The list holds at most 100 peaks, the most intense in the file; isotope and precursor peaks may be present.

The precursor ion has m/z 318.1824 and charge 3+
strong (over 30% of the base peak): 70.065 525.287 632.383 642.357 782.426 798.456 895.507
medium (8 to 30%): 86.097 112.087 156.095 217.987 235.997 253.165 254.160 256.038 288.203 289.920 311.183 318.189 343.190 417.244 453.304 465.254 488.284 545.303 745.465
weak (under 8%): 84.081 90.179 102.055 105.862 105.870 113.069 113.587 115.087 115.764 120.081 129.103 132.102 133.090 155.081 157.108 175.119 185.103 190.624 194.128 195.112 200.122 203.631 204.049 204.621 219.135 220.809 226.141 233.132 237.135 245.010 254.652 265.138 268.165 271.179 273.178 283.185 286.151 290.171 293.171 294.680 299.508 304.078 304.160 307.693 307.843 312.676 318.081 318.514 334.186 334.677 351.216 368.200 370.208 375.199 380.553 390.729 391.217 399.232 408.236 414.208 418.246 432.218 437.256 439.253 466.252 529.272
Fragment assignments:
y1: 132.102
y2: 288.203
y3: 417.244
y4: 488.284
y5: 545.303
y6: 642.357
y7: 798.456
y8: 895.507
b2: 155.081
b3: 311.183
b3^2: 156.095
b4: 408.236
b4^2: 204.621
b5: 465.254
b5^2: 233.132
y2-NH3: 271.179
y3-H2O: 399.232
y3-H2O^2: 200.122
y6-H2O^2: 312.676
y7-H2O^2: 390.729
y7-NH3^2: 391.217
y8-H2O^2: 439.253
b3-H2O: 293.171
a3: 283.185
internal PR: 254.160
internal ER: 286.151
internal PRP: 351.216
internal GAER: 414.208
immonium P: 70.065
immonium L/I: 86.097
immonium E: 102.055
immonium R-NH3: 112.087
y3 M+1: 418.246
Sequences that fit:
#1 GPRPGAERL: 0.99
Formula: C40H69N15O12; Theoretical neutral mass: 951.5250 Da; Mass error: +0.4 ppm; Share of listed intensity explained: 55%; Cleavages seen: 8 of 8; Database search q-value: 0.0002; Residues the ladder does not order: none

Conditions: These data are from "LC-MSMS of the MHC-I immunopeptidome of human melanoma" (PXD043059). The sample originates from Homo sapiens. Recorded for this sample: extract: MHC class I immunoprecipitated peptides. No enzymatic digestion preceded the measurement of these peptides. Mass spectrometer: orbitrap.